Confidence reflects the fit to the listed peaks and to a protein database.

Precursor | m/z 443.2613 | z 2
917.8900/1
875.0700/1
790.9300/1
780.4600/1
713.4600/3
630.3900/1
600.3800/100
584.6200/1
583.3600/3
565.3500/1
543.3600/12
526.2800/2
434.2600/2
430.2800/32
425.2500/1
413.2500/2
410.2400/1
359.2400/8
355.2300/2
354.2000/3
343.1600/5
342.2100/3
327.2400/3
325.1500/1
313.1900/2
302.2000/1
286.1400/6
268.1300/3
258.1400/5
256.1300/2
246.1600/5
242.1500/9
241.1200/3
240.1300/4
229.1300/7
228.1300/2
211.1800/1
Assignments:
y2-NH3	229.1300
internal-GLA	242.1500
y2	246.1600
a3	258.1400
b3-H2O	268.1300
b3	286.1400
b4-H2O	325.1500
y3-NH3	342.2100
b4	343.1600
y3	359.2400
y4-NH3	413.2500
y4	430.2800
parent-H2O^2+	434.2600
y5	543.3600
y6-NH3	583.3600
y6	600.3800
y7	713.4600
Suggested sequence: DGIGLAIAR, probability 99%
Mods: none
Formula: C38H68N12O12
Monoisotopic mass: 884.5080 Da
Error: +0.1 ppm
Matched intensity: 85%
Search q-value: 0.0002
From protein: Dehydrogenase/reductase SDR family member 4 (Dhrs4, Q8VID1)
Precursor neutral mass: 884.508 Da

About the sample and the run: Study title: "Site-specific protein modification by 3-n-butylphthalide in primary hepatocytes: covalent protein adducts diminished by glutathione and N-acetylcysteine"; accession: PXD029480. Biological source: Rattus norvegicus. Proteolytic enzyme: trypsin. Acquisition instrument: Q Exactive HF-X.